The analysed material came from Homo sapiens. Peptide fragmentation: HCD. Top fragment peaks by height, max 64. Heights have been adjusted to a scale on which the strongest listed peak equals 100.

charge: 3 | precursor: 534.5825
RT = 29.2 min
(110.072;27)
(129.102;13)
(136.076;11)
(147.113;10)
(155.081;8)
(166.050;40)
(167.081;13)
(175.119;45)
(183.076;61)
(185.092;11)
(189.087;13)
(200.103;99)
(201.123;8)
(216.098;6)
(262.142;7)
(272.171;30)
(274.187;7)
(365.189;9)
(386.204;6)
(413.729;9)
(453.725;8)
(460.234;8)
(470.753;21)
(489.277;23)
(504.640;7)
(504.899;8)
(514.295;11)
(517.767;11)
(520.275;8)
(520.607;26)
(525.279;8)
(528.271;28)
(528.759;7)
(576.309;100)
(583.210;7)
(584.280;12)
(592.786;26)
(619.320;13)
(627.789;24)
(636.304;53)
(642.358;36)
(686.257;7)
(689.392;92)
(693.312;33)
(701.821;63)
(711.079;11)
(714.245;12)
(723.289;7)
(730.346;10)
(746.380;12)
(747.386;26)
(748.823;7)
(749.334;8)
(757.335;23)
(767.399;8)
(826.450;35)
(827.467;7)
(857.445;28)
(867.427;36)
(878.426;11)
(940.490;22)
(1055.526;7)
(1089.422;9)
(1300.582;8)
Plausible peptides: {"AQMSEDNHLSNTVR": "confident"}
PTMs: none | Error: -0.4 ppm | Backbone bonds with an ion: 11 of 13 | From protein: Presenilin-1 (PSEN1, P49768) | Residues: 14-27
Annotation:
110.072	imm. H
175.119	y1
183.076	b2-NH3
200.103	b2
201.123	internal-LS
216.098	internal-NT
274.187	y2
413.729	y7 2+
470.753	y8 2+
489.277	y4
528.271	y9 2+
576.309	y5
584.280	y10-NH3 2+
592.786	y10 2+
627.789	y11-NH3 2+
636.304	y11 2+
689.392	y6
693.312	y12-NH3 2+
701.821	y12 2+
757.335	y13-NH3 2+
826.450	y7
940.490	y8
1055.526	y9